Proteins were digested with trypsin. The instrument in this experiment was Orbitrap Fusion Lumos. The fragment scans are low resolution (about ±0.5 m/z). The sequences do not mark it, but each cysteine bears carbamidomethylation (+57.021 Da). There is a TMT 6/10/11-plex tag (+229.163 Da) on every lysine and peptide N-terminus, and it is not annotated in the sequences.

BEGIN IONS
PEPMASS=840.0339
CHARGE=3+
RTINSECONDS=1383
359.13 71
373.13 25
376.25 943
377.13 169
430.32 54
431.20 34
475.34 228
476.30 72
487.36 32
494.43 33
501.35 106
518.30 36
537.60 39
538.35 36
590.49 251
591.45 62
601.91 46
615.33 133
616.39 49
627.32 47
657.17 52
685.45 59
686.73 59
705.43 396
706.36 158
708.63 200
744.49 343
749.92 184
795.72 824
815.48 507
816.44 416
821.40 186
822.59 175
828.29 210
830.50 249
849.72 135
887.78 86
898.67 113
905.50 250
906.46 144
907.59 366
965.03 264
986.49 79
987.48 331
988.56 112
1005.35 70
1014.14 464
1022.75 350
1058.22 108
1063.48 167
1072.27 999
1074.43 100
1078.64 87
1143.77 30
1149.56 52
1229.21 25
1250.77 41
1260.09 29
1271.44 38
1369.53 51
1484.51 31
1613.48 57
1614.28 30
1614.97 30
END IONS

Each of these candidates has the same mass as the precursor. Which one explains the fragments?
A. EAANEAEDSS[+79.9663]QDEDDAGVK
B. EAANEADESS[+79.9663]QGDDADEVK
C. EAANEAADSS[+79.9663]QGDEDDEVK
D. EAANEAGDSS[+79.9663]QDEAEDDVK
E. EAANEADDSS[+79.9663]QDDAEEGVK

D
b and y ions matched in the spectrum: 10 for A, 12 for B, 11 for C, 18 for D and 10 for E.

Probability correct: 0.85
Could also be: EAANEAGDS[+79.9663]SQDEAEDDVK (0.15)
Marked peaks for the first candidate: 376.25 y1, 377.13 y1 13C, 430.32 b2, 475.34 y2, 476.30 y2 13C, 501.35 b3, 590.49 y3, 591.45 y3 13C, 615.33 b4, 616.39 b4 13C, 685.45 b11^2+, 705.43 y4, 706.36 y4 13C, 744.49 b5, 815.48 b6, 887.78 y14^2+, 898.67 b15-H2O^2+, 905.50 y6, 906.46 y6 13C, 907.59 b15^2+, 965.03 b16^2+, 987.48 b8, 988.56 b8 13C, 1022.75 b17^2+, 1072.27 b18^2+, 1074.43 b9, 1149.56 y8, 1369.53 b11, 1484.51 b12